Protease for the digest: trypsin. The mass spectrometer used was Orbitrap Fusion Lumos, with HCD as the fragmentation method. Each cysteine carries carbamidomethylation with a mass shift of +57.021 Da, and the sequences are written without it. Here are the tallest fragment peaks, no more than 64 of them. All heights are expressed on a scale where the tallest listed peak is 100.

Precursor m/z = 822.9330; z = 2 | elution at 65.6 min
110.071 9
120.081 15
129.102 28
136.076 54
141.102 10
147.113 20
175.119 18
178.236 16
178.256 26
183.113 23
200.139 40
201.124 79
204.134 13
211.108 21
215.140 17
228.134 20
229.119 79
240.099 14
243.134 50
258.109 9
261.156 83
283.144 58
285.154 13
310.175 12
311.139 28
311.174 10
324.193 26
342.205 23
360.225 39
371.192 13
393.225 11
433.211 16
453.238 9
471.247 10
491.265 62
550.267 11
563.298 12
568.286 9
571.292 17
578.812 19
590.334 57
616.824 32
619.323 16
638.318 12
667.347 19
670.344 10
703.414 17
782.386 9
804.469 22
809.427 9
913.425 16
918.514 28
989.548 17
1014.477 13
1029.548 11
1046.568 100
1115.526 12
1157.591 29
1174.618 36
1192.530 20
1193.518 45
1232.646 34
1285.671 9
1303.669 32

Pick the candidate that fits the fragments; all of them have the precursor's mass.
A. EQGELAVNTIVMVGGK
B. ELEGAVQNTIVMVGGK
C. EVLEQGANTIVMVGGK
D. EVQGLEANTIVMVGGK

C

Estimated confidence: high
Ion assignments: y1-H2O+ 129.10; y1+ 147.11; a2+ 201.12; y2+ 204.13; b2-H2O+ 211.11; internal TI 215.14; b2+ 229.12; internal EQ-H2O 240.10; internal LE 243.13; internal EQ 258.11; y3+ 261.16; b3-H2O+ 324.19; b3+ 342.21; y4+ 360.23; internal LEQ 371.19; b4-H2O+ 453.24; b4+ 471.25; y5+ 491.27; y12-H2O++ 578.81; y6+ 590.33; b6-H2O+ 638.32; y7+ 703.41; y8+ 804.47; y9+ 918.51; y10+ 989.55; y11-NH3+ 1029.55; y11+ 1046.57; y12-NH3+ 1157.59; y12+ 1174.62; y13+ 1303.67